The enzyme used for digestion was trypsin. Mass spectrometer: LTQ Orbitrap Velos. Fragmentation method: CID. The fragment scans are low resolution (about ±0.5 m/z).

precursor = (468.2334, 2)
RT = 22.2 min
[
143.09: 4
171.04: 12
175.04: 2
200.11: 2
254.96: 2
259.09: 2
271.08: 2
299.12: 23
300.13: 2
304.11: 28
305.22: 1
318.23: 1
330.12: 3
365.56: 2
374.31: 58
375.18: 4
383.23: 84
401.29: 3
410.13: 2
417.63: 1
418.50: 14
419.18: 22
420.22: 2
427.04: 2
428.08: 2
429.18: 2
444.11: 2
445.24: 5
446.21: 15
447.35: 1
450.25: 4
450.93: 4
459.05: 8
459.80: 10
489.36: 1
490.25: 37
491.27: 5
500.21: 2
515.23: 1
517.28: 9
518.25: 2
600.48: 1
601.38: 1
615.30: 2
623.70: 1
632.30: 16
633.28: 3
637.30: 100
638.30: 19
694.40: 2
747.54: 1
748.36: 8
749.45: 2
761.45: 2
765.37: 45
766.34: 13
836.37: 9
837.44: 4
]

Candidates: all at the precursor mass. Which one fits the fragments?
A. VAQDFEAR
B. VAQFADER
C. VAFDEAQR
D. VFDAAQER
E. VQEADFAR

VAQFADER, option B. Matches among the b and y ions: 10 for A, 15 for B, 10 for C, 6 for D and 6 for E.

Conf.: 99%
Peak annotations: 143.09 a2, 171.04 b2, 175.04 y1, 299.12 b3, 304.11 y2, 374.31 y6-H2O^2+, 383.23 y6^2+, 401.29 y3-H2O, 419.18 y3, 420.22 y3 isotope, 446.21 b4, 447.35 b4 isotope, 459.05 precursor-H2O^2+, 490.25 y4, 491.27 y4 isotope, 517.28 b5, 518.25 b5 isotope, 615.30 b6-NH3, 632.30 b6, 633.28 b6 isotope, 637.30 y5, 638.30 y5 isotope, 748.36 y6-NH3, 749.45 y6-NH3 isotope, 761.45 b7, 765.37 y6, 766.34 y6 isotope, 836.37 y7, 837.44 y7 isotope